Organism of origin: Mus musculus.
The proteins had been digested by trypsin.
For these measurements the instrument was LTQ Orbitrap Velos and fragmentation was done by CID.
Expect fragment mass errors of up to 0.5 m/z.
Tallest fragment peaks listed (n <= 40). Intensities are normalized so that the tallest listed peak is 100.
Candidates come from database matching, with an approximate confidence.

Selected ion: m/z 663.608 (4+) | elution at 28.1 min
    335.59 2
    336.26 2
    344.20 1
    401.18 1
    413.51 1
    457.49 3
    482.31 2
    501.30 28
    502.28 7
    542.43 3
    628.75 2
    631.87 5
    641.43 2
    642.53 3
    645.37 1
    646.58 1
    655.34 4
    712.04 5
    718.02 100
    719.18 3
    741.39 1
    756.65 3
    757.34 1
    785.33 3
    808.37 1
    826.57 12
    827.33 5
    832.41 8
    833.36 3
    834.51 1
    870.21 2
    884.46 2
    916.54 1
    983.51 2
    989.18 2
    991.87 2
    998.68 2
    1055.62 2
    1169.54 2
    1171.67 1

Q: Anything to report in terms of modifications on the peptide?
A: Yes: a TMT 6/10/11-plex tag on the N-terminus and a TMT 6/10/11-plex tag on K6.

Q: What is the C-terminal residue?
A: Arginine (R).

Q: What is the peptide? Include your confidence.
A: [+229.1629]-VGDPQK[+229.1629]NEWPEQDRLPER
Probability: 99%
Lower-ranked matches: nothing close

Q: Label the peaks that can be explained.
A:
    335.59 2 [?]
    336.26 2 [?]
    344.20 1 [?]
    401.18 1 [?]
    413.51 1 [?]
    457.49 3 [y7++]
    482.31 2 [?]
    501.30 28 [b3+]
    502.28 7 [b3+ isotope]
    542.43 3 [b6++]
    628.75 2 [?]
    631.87 5 [?]
    641.43 2 [?]
    642.53 3 [?]
    645.37 1 [?]
    646.58 1 [?]
    655.34 4 [?]
    712.04 5 [?]
    718.02 100 [y15+++]
    719.18 3 [?]
    741.39 1 [?]
    756.65 3 [?]
    757.34 1 [?]
    785.33 3 [y6+]
    808.37 1 [?]
    826.57 12 [b17+++]
    827.33 5 [?]
    832.41 8 [?]
    833.36 3 [?]
    834.51 1 [?]
    870.21 2 [b11++]
    884.46 2 [?]
    916.54 1 [?]
    983.51 2 [?]
    989.18 2 [?]
    991.87 2 [b13++]
    998.68 2 [?]
    1055.62 2 [?]
    1169.54 2 [?]
    1171.67 1 [?]

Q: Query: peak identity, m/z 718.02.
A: That peak, m/z 718.02, is y15+++: the last 15 residues (PQKNEWPEQDRLPER), charge 3+.